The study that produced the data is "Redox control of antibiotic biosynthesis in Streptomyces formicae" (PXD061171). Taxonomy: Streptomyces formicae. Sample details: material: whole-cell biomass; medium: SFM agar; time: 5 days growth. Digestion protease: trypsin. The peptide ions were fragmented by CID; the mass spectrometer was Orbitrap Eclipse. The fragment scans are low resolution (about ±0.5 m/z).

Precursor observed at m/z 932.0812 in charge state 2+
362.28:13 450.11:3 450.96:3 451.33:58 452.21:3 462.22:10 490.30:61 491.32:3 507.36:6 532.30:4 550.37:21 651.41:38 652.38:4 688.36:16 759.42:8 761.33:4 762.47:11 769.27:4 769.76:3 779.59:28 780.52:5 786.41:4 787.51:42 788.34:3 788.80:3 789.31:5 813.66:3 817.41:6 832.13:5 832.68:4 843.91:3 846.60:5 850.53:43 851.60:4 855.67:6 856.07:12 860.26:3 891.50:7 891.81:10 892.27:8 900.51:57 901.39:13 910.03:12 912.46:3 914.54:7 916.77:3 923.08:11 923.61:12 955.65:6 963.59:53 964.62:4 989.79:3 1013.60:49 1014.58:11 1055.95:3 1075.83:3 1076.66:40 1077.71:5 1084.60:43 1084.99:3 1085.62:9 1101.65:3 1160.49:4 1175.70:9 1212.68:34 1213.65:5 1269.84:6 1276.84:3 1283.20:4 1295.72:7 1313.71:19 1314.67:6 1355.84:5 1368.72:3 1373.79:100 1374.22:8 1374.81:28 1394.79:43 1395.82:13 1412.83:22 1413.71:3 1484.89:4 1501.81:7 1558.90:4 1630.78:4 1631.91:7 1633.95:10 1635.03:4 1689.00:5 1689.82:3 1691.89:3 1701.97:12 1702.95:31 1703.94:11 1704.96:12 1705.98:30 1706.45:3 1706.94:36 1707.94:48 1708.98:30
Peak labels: y10 = 1373.79 | b2 = 490.30 | y1 = 451.33 | b6 = 900.51 | y6 = 963.59 | b7 = 1013.60 | y5 = 850.53 | b8 = 1084.60 | b11-H2O = 1394.79 | b5 = 787.51 | y7 = 1076.66 | y3 = 651.41 | b9 = 1212.68 | y4 = 779.59 | b11 = 1412.83 | y2 = 550.37 | b10 = 1313.71 | b4 = 688.36 | b6 iso1 = 901.39 | b1 = 362.28 | b7 iso1 = 1014.58 | precursor-H2O^2 = 923.08 | y4-NH3 = 762.47 | a2 = 462.22 | y8 = 1175.70 | a5 = 759.42 | y11 = 1501.81 | b10-H2O = 1295.72 | b10 iso1 = 1314.67 | b9 iso1 = 1213.65 | y10-H2O = 1355.84 | y4 iso1 = 780.52 | y7 iso1 = 1077.71 | y6 iso1 = 964.62 | y2-H2O = 532.30 | y11-NH3 = 1484.89 | y3 iso1 = 652.38 | y5 iso1 = 851.60 | y9 = 1276.84 | b11 iso1 = 1413.71 | b5 iso1 = 788.34 | y1 iso1 = 452.21 | b2 iso1 = 491.32
Match: [+304.2071]-GQPTVILAQTVK[+304.2071] (0.99)
Mods: a TMTpro tag on the N-terminus and a TMTpro tag on K12
Theoretical neutral mass: 1862.1486 Da
Precursor mass error: -0.4 ppm
Explained intensity: 65%
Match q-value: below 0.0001
Neutral mass: 1862.148 Da
Residues whose order the peaks leave open: none